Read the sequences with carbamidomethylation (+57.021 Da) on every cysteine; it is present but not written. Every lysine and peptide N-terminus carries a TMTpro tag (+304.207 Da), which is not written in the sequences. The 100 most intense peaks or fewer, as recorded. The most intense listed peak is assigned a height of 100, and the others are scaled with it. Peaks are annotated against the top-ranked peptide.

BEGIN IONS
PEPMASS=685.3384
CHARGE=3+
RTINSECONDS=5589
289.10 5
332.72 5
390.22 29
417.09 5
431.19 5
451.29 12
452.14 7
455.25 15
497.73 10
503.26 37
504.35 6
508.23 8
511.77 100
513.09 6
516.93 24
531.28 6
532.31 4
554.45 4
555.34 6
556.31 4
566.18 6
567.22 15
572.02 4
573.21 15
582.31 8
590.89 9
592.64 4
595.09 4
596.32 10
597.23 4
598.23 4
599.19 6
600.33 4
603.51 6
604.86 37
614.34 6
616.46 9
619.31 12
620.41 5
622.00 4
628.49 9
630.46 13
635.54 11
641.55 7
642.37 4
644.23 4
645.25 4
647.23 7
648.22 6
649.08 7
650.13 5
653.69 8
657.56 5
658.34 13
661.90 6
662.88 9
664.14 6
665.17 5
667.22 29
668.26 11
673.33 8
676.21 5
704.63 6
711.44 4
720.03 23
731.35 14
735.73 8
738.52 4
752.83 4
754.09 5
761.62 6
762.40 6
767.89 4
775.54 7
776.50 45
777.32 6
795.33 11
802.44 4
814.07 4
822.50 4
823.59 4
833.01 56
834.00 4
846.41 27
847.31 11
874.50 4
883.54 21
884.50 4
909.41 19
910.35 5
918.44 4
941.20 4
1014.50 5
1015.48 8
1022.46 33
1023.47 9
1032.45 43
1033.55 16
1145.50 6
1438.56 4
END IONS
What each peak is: y2 at 289.10, y3 at 390.22, b5^2+ at 455.25, y4 at 503.26, y4 iso1 at 504.35, y8-NH3^2+ or y8-H2O^2+ at 508.23, b6^2+ at 511.77, y8^2+ at 516.93, b2 at 567.22, y9^2+ at 573.21, b7^2+ at 604.86, y5 at 616.46, y10^2+ at 630.46, b9^2+ at 720.03, y6 at 731.35, b10^2+ at 776.50, b4 at 795.33, b11^2+ at 833.01, y7 at 846.41, y7 iso1 at 847.31, b12^2+ at 883.54, b5 at 909.41, b5 iso1 at 910.35, y8-H2O at 1014.50, y8-NH3 at 1015.48, b6 at 1022.46, b6 iso1 at 1023.47, y8 at 1032.45, y8 iso1 at 1033.55, y9 at 1145.50, b9 at 1438.56
Sequences that fit:
1) M[+15.9949]DPMNIWDDIITNR, 0.98
Mods: oxidation on M1
Formula: C82[13C]7H141N21[15N]2O28S2
Error: +0.0 ppm
Intensity explained: 61%
Bonds covered: 10 of 13
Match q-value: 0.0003
From protein: DNA-dependent protein kinase catalytic subunit (PRKDC, P78527)
Organism: Homo sapiens
Precursor neutral mass: 2052.993 Da
Order taken from the database: M1-D2, P3-M4, N13-R14

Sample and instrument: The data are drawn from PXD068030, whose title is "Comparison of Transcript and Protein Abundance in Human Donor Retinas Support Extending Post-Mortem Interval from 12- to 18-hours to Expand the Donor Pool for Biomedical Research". In terms of species, the sample is from Homo sapiens. Sample details: material: retina (macular punch inferior to fovea); mixed in multiplex: post-mortem interval 12 h and 18 h, 7 donors; fraction: high pH fraction 25% acetonitrile. The proteins underwent trypsin digestion. The measurements used Orbitrap Eclipse as the mass spectrometer and CID for fragmentation. Expect fragment mass errors of up to 0.5 m/z.